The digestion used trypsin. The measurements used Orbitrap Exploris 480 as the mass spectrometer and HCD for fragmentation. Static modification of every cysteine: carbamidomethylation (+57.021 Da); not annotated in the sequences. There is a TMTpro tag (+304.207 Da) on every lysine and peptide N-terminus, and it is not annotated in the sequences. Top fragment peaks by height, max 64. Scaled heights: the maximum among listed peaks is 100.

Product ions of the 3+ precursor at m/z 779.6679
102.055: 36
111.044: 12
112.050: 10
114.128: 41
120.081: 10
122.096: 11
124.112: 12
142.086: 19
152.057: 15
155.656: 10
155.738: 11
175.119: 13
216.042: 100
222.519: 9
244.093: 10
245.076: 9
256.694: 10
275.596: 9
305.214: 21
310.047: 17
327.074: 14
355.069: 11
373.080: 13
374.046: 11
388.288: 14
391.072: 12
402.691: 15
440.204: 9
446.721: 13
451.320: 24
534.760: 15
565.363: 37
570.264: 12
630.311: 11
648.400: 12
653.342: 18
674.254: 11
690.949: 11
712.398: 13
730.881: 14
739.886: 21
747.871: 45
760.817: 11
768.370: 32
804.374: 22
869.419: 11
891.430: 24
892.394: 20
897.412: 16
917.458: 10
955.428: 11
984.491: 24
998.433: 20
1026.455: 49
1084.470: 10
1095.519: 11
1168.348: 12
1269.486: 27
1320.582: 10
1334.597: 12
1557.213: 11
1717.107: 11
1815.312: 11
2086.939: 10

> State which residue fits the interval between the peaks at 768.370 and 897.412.
The residue matching the gap of 129.042 is glutamate (E), residue mass 129.043.

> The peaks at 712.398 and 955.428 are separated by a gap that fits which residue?
Here the gap is 243.030, a match for tyrosine (Y) with phosphorylation with its residue mass of 243.030.

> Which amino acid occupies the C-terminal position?
Lysine, i.e. K.

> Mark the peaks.
451.320 = y1, 565.363 = y2, 712.398 = y3, 955.428 = y4, 534.760 = y5²⁺, 653.342 = b4, 768.370 = b5, 897.412 = b6, 1026.455 = b7, 1269.486 = b8, 648.400 = y3-CH4SO, 891.430 = y4-CH4SO, 869.419 = a6, 102.055 = imm(E), 216.042 = imm(Y(ph)), 305.214 = cleaved tag

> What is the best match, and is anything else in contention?
SSSSDEEY[+79.9663]IY[+79.9663]M[+15.9949]NK - near certain

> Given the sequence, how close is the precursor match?
Calculation gives m/z 779.6679, hence an error of 0.0 ppm.

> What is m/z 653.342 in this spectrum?
That's b4 at m/z 653.342, in other words the first 4 residues (SSSS), charge 1+.